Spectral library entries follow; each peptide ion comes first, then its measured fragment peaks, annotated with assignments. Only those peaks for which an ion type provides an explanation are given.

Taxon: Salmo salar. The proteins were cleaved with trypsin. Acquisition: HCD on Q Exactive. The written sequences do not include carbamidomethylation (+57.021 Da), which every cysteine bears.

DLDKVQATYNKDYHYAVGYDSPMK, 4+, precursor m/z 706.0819
136.076 (rel. int. 100.00) [Y immonium] / 201.123 (rel. int. 81.25) [a2] / 129.102 (rel. int. 45.39) [y1-H2O] / 797.348 (rel. int. 34.89) [y7] /
110.071 (rel. int. 33.06) [H immonium] / 462.238 (rel. int. 25.71) [y4] / 147.113 (rel. int. 20.79) [y1] / 896.416 (rel. int. 19.19) [y8] /
967.456 (rel. int. 18.82) [y9] / 229.118 (rel. int. 17.83) [b2] / 375.205 (rel. int. 17.00) [y3] / 130.086 (rel. int. 15.70) [y1-NH3] /
235.107 (rel. int. 13.23) [int YA] / 244.128 (rel. int. 12.59) [int DK] / 571.309 (rel. int. 12.01) [b5] / 564.605 (rel. int. 10.27) [b14³⁺] /
207.113 (rel. int. 10.00) [int YA-CO] / 301.128 (rel. int. 9.35) [int YH] / 846.403 (rel. int. 8.97) [b14²⁺] / 618.958 (rel. int. 8.28) [b15³⁺] /
642.638 (rel. int. 7.75) [b16³⁺] / 344.147 (rel. int. 7.56) [b3] / 472.243 (rel. int. 6.37) [b4] / 770.405 (rel. int. 6.29) [b7] /
894.403 (rel. int. 5.58) [y15²⁺] / 577.264 (rel. int. 5.33) [y5] / 101.071 (rel. int. 5.21) [Q immonium] / 699.367 (rel. int. 4.96) [b6] /
553.296 (rel. int. 4.84) [b5-H2O] / 228.135 (rel. int. 4.44) [int VQ] / 229.099 (rel. int. 4.32) [int PM]
P(correct): 99%